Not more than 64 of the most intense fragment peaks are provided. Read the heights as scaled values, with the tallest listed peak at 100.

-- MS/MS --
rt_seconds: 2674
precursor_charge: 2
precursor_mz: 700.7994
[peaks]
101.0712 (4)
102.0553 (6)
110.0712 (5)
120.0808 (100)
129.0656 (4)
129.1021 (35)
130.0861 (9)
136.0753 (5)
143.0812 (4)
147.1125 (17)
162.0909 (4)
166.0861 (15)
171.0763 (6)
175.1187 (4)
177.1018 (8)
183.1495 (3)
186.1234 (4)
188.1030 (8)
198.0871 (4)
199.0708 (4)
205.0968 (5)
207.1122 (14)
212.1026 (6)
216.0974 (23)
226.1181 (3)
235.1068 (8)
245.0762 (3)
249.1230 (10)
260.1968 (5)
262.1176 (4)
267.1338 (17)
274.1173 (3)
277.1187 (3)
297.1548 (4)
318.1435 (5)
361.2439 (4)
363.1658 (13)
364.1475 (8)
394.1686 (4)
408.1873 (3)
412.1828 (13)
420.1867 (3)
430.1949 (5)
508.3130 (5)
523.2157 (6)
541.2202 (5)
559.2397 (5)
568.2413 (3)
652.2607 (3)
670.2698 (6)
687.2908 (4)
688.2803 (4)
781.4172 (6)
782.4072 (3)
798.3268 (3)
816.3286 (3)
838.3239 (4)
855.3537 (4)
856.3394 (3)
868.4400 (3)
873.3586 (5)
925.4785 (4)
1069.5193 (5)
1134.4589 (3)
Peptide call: EGKDEEQGFNTF
Probability: 99%
Molecular formula: C60H85N15O24
Calculated mass: 1399.5892 Da
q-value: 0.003
Neutral mass: 1399.584 Da
Order not fixed by the main ion series: E1-D4, F9-N10
Peaks accounted for: imm. Q 101.0712 | a1 102.0553 | imm. F 120.0808 | y1 166.0861 | int(GF-CO) 177.1018 | int(GK) 186.1234 | int(NT-CO) 188.1030 | int(NT-H2O) 198.0871 | int(GF) 205.0968 | int(NT) 216.0974 | int(DE) 245.0762 | y2-H2O 249.1230 | int(FN) 262.1176 | y2 267.1338 | b3-H2O 297.1548 | y3-H2O 363.1658 | y3-NH3 364.1475 | b4-H2O 412.1828 | int(GFNT) 420.1867 | b4 430.1949 | b5-H2O 541.2202 | b5 559.2397 | y5-NH3 568.2413 | b6-H2O 670.2698 | b6 688.2803 | b7-H2O 798.3268 | b7 816.3286 | b8-H2O 855.3537 | b8-NH3 856.3394 | b8 873.3586 | b10 1134.4589

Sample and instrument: Species of origin: Drosophila melanogaster. Protease used: trypsin. Acquisition: HCD on Q Exactive.